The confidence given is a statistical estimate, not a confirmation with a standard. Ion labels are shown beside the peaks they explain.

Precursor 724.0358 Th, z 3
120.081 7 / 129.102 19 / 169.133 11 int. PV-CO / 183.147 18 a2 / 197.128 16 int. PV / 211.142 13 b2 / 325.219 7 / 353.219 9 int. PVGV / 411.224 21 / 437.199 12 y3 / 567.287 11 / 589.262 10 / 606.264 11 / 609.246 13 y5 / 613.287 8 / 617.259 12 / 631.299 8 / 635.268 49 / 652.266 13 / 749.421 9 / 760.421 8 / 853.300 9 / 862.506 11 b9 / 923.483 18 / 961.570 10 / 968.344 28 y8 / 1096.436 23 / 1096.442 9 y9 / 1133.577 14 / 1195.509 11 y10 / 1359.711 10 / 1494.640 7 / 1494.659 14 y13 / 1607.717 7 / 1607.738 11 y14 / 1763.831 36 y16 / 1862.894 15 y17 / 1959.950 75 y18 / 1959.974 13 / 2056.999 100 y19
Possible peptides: {"IPPVGVIGELVKDEDGDMMR": "90%", "LPPVGVIGELVKDEDGDMMR": "5%"}
The I/L forms fit the peaks equally well.
Chemical formula: C93H156N24O31S2 | Intensity explained: 57% | Bond coverage: 12 of 19 | Measured neutral mass: 2169.086 Da

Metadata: The peptides come from proteins digested with trypsin.